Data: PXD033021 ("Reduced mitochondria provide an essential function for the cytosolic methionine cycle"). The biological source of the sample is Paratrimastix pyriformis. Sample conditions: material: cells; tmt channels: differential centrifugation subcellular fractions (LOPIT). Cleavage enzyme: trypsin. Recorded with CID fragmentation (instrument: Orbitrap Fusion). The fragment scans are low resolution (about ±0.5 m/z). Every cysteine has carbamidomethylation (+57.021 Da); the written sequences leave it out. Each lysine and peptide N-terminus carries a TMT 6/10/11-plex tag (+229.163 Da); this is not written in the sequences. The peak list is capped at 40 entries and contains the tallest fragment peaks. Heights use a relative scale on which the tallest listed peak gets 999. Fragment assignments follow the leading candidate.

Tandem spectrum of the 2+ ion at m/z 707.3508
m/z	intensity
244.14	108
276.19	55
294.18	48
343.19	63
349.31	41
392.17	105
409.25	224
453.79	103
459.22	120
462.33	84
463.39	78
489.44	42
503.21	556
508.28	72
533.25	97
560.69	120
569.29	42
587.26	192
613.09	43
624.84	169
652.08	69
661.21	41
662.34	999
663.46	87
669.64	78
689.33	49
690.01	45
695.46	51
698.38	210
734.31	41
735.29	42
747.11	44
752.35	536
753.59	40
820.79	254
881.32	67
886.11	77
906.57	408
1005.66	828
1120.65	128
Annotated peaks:
276.19 → y2-H2O
294.18 → y2
392.17 → y3-NH3
409.25 → y3
508.28 → y4
533.25 → b3
662.34 → b4
663.46 → b4 isotope
698.38 → precursor-H2O++
734.31 → y6-H2O
735.29 → y6-NH3
752.35 → y6
881.32 → y7
906.57 → b6
1005.66 → b7
1120.65 → b8
Call: TAMEPFVDQF, 99%
Mods: only the fixed ones; Formula: C62[13C]4H97N12[15N]O19S; Calculated mass: 1412.6849 Da; Mass error: +1.5 ppm; Matched intensity: 61%; Protein: Cullin-associated NEDD8-dissociated protein 1 (PAPYR_1660, A0ABQ8UUC3); Residues: 993-1002; Measured neutral mass: 1412.687 Da; Residues whose order the peaks leave open: T1-M3, P5-F6, Q9-F10